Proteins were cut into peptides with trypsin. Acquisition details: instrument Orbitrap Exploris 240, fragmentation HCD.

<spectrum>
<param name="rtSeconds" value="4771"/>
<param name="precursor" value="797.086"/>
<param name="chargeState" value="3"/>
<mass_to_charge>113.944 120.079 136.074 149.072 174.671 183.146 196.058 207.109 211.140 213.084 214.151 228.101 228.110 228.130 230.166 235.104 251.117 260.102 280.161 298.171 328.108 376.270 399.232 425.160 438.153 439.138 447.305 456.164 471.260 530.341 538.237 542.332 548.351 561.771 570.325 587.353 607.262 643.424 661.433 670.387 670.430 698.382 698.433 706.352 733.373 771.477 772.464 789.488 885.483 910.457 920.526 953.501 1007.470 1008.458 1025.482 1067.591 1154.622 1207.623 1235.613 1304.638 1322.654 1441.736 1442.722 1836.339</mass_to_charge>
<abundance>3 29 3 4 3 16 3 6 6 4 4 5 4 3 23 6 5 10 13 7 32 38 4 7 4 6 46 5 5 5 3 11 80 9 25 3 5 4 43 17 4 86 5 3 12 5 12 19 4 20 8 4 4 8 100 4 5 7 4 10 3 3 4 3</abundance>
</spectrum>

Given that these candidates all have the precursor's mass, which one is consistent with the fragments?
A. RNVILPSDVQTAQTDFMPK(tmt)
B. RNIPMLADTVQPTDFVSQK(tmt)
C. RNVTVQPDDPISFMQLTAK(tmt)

The answer is C.

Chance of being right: 99%
Ion assignments: 1025.482: b9, 698.382: b6, 548.351: y3, 447.305: y2, 661.433: y4, 376.270: y1, 328.108: PDD internal, 120.079: imm(F), 570.325: b5, 230.166: whole tag, 910.457: b8, 789.488: y5, 670.387: a6, 183.146: PI-CO internal, 280.161: PIS-H2O internal, 772.464: y5-NH3, 542.332: a5, 1304.638: b12-H2O, 260.102: MQ internal, 561.771: b10 2+, 1008.458: b9-NH3, 920.526: y6, 1207.623: a11, 425.160: PDDP internal, 298.171: PIS internal, 235.104: SF internal, 211.140: PI internal, 207.109: SF-CO internal, 771.477: y5-H2O, 530.341: y3-H2O, 1154.622: y8, 471.260: b4, 456.164: QPDD internal, 1067.591: y7, 643.424: y4-H2O, 213.084: PD internal, 1235.613: b11, 538.237: PDDPI internal, 228.130: VQ internal, 1322.654: b12